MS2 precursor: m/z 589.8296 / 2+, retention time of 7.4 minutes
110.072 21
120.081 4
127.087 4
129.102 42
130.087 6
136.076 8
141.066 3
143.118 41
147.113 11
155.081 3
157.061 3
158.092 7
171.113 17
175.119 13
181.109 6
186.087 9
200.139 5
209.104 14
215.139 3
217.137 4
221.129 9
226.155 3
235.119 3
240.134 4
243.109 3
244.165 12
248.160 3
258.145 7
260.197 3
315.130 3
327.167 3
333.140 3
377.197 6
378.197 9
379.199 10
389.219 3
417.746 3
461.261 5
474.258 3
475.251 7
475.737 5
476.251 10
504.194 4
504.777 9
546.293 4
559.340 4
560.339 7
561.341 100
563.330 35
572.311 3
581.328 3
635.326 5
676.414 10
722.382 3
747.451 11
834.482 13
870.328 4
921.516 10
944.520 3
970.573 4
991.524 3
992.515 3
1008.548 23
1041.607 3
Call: GISSSALPYKR, almost certain
Molecular formula: C52H87N15O16
Calculated monoisotopic mass: 1177.6455 Da
Error: -0.7 ppm
Matched intensity: 38%
Cleavages seen: 7 of 10
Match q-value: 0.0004
Measured neutral mass: 1177.645 Da
Order not shown by the fragments: G1-I2, P8-K10
Annotated peaks:
143.118,a2
563.330,y4
1008.548,y9
171.113,b2
175.119,y1
834.482,y7
747.451,y6
921.516,y8
676.414,y5
504.777,y9^2
136.076,immonium Y
158.092,y1-NH3
258.145,b3
461.261,y8^2
240.134,b3-H2O
417.746,y7^2
991.524,y9-NH3
327.167,b4-H2O
333.140,int. SSSA
389.219,int. PYK

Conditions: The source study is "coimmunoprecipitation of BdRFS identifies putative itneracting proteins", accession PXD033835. The biological material was derived from Brachypodium distachyon. Recorded for this sample: material: leaf; health: healthy; extract: co-immunoprecipitation eluate, in-gel trypsin digest. Peptides were produced with trypsin as the protease. Instrument used: Q Exactive HF. Fragmentation used: HCD.